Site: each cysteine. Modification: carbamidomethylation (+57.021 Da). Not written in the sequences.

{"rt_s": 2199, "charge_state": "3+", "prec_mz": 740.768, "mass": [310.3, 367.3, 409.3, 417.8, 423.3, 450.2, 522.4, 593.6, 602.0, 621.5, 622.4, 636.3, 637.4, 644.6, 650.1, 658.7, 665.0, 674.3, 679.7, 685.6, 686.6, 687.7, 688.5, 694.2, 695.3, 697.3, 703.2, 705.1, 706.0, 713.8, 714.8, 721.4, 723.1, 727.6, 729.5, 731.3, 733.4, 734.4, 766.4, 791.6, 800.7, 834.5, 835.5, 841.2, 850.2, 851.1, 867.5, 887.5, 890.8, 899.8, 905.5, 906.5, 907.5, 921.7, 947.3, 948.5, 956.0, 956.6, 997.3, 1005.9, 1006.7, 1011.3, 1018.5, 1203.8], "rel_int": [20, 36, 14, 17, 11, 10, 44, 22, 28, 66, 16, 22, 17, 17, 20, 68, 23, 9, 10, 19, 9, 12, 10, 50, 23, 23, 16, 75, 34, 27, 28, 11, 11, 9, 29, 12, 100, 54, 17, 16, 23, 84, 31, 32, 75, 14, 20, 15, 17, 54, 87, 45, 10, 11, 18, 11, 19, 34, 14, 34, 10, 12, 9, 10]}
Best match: LPVLVVKPEINIATPWAFGR
Conf.: 0.50
Other contenders: LPVLVVKPQIDIATPWAFGR 0.45
Measured neutral mass: 2219.282 Da
Identified fragments for the first candidate: b3 310.3 | y6++ 367.3 | y7++ 417.8 | b4 423.3 | y4 450.2 | b5 522.4 | b11++ 602.0 | b6 621.5 | b6 isotope 622.4 | y5 636.3 | b12++ 658.7 | b13++ 694.2 | y6 733.4 | y6 isotope 734.4 | y14++ 800.7 | y7 834.5 | y7 isotope 835.5 | y15++ 850.2 | y8-H2O 887.5 | y16++ 899.8 | y8 905.5 | y8 isotope 906.5 | b17++ 921.7 | y17++ 956.0 | y18++ 1005.9 | y9 1018.5

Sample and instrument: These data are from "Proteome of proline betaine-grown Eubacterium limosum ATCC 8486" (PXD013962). Organism of origin: Eubacterium limosum. Conditions of this sample: strain: ATCC 8486; material: cells; medium: defined medium with 50 mM proline betaine; treatment: growth substrate proline betaine. Proteolysis: trypsin. Spectrometer: Orbitrap Fusion. MS2 resolution: low (0.5 m/z tolerance).